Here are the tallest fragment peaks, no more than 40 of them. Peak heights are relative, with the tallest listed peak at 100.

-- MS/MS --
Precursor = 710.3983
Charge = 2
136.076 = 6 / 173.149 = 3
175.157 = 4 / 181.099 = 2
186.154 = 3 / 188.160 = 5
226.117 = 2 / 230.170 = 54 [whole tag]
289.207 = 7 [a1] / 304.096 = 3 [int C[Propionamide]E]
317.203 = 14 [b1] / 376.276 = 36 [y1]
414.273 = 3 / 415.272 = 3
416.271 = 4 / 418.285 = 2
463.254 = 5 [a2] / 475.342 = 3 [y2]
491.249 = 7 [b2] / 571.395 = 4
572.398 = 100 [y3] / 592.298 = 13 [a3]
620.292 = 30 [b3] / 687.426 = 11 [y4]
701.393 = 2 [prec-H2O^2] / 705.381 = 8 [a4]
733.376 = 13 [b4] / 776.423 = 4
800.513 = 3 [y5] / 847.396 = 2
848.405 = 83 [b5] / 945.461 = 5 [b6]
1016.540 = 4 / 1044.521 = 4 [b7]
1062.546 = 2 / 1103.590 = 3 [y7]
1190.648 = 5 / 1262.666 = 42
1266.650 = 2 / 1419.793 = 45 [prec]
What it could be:
1) [TMT6plex]-SC[Propionamide]EIDPVK[TMT6plex] - 99%
Modifications: a TMT 6/10/11-plex tag on the N-terminus, propionamide on C2 and a TMT 6/10/11-plex tag on K8 | Molecular formula: C56[13C]8H108N12[15N]2O19S | Monoisotopic mass: 1418.7845 Da | Precursor error: -1.7 ppm | Bond coverage: 7 of 7 | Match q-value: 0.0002 | Order taken from the database: none

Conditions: The biological source of the sample is Mus musculus. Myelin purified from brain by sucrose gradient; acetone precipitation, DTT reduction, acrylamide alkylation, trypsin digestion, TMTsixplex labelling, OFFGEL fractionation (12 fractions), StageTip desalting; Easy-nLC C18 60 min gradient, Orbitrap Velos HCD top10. Conditions of this sample: material: brain myelin; mixed conditions: wild type and FA2H knockout at 6, 13 and 17 months. For digestion, trypsin was used. Instrument used: LTQ Orbitrap Velos. The peak lists were processed by MaxQuant, which moves fragments of known charge to their 1+ m/z.